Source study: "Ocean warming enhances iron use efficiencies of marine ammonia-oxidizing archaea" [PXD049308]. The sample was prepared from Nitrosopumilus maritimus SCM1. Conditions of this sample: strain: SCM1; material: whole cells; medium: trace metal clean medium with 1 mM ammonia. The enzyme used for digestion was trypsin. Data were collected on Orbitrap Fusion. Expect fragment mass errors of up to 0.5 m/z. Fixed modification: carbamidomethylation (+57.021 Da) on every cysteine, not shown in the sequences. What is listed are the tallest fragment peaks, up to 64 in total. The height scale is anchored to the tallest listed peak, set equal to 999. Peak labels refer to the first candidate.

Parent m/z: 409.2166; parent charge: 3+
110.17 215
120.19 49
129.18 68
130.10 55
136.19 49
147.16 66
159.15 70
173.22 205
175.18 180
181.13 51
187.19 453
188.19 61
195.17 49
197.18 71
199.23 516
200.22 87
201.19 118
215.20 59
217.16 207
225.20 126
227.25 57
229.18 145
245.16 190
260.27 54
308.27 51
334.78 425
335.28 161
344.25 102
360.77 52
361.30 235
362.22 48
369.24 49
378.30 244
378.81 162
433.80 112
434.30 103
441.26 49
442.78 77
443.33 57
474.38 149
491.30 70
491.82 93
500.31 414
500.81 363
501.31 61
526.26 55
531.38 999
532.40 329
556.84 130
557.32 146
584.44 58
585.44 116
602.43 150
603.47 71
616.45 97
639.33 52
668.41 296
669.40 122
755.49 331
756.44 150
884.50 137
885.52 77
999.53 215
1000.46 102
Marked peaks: y1 +R (175.18) | y2 +W (361.30) | y2^2+ (181.13) | y3 +I (474.38) | y4 +G (531.38) | y5 +H (668.41) | y5^2+ (334.78) | y6 +S (755.49) | y6^2+ (378.30) | y7 +E (884.50) | y7^2+ (442.78) | y8 +D (999.53) | y8^2+ (500.31) | y9^2+ +I (556.84) | b2 +II (227.25) | b9^2+ (526.26) | y2-17 (344.25) | y6-18^2+ (369.24) | y8-18^2+ (491.30) | a2 (199.23) | H immonium (110.17) | W immonium (159.15) | y2 M+1 (362.22) | y4 M+1 (532.40) | y5 M+1 (669.40) | y6 M+1 (756.44) | y7 M+1 (885.52) | y8 M+1 (1000.46)
Putative peptide: IIDESHGIWR
Confidence in the match: 0.99
Close rivals: n/a
Molecular formula: C55H84N16O16
Monoisotopic mass: 1224.6251 Da
Error: +2.3 ppm
Matched intensity: 59%
Cleavages seen: 9 of 9
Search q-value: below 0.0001
Organism: Nitrosopumilus maritimus
Neutral mass: 1224.628 Da
Residues whose order the peaks leave open: none